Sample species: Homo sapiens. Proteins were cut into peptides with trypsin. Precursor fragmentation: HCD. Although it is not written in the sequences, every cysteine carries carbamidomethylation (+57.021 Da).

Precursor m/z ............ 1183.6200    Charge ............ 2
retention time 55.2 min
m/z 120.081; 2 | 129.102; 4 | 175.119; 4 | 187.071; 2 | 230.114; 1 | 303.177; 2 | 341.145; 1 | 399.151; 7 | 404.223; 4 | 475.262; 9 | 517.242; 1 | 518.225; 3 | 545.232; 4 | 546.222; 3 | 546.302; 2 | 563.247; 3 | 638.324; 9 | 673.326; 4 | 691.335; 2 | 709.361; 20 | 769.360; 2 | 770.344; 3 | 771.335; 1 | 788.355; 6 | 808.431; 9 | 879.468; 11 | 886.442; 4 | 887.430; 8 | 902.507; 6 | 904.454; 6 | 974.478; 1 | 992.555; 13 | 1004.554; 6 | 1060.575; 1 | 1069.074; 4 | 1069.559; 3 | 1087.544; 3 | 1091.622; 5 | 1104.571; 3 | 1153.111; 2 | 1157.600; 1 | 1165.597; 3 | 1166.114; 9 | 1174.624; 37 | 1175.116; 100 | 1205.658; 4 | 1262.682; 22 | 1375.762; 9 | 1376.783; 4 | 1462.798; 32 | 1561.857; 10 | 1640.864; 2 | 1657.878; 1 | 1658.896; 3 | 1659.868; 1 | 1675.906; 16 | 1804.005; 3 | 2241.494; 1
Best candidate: QTEGFKNVSLGNVLAVAYATQR (confidence 99%)
Elemental formula: C104H168N30O33
Calculated mass: 2365.2390 Da
Share of listed intensity explained: 90%
Protein: Dipeptidyl peptidase 3 (DPP3, Q9NY33)
Location: 400-421
Taxon: Homo sapiens
Precursor neutral mass: 2365.225 Da
Residues the ladder does not order: Q1-T2, G4-F5
Ion assignments: Imm-F 120.08, y(1) 175.12, internal EG 187.07, b(2) 230.11, y(2) 303.18, b(3)-H2O 341.15, b(4)-NH3 399.15, y(3) 404.22, y(4) 475.26, b(5)-H2O 545.23, b(5)-NH3 546.22, b(5) 563.25, y(5) 638.32, b(6)-H2O 673.33, b(6) 691.34, y(6) 709.36, b(7)-NH3 788.36, y(7) 808.43, y(8) 879.47, b(8)-H2O 886.44, b(8)-NH3 887.43, y(17)++ 902.51, b(8) 904.45, y(9) 992.56, y(19)++ 1004.55, y(20)++ 1069.07, b(10)-NH3 1087.54, y(10) 1091.62, b(10) 1104.57, p-H2O++ 1174.62, p-NH3++ 1175.12, y(11) 1205.66, y(12) 1262.68, y(13) 1375.76, y(14) 1462.80, y(15) 1561.86, b(16)-NH3 1640.86, b(16) 1657.88, y(16)-NH3 1658.90, y(16) 1675.91, y(17) 1804.01